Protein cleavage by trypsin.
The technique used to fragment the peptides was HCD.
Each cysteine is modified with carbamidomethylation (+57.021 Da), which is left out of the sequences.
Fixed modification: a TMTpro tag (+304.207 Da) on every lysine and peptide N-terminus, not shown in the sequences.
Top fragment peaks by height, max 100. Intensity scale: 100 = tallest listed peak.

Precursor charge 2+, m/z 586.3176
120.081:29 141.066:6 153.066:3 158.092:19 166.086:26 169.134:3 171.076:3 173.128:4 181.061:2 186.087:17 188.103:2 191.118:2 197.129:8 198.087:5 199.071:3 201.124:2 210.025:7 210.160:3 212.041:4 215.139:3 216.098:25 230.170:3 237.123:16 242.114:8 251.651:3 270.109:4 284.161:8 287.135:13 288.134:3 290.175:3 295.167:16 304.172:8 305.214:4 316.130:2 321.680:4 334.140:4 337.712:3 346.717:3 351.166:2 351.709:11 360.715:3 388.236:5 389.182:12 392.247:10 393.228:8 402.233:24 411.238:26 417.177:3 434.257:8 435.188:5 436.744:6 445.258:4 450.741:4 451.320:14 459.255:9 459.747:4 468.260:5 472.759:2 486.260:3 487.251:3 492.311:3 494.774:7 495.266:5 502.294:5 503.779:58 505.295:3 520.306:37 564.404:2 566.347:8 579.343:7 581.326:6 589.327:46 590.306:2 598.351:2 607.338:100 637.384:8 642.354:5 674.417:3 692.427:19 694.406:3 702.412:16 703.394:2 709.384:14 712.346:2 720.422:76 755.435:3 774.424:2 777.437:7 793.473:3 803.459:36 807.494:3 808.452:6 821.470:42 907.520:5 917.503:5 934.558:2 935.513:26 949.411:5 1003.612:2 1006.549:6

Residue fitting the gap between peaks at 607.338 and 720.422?
Between the peaks lies a gap of 113.084, matching leucine or isoleucine (L/I), for which the residue mass is 113.084.

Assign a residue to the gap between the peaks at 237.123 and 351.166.
Observed 114.043, residue mass 114.043, matched to asparagine (N).

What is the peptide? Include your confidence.
SQSLTNAF
How sure: high, 99%

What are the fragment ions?
120.081: immonium F, 158.092: internal NA-CO, 166.086: y1, 173.128: internal SL-CO, 186.087: internal NA, 188.103: internal QS-CO, 197.129: internal LT-H2O, 198.087: internal QS-H2O, 201.124: internal SL, 215.139: internal LT, 216.098: internal QS, 237.123: y2, 287.135: internal TNA, 305.214: intact tag, 334.140: y3-NH3, 351.166: y3, 392.247: b1, 435.188: y4-NH3, 492.311: a2, 502.294: b2-H2O, 520.306: b2, 579.343: a3, 589.327: b3-H2O, 590.306: b3-NH3, 607.338: b3, 692.427: a4, 702.412: b4-H2O, 703.394: b4-NH3, 720.422: b4, 793.473: a5, 803.459: b5-H2O, 821.470: b5, 907.520: a6, 917.503: b6-H2O, 935.513: b6, 1006.549: b7

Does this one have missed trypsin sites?
There are none.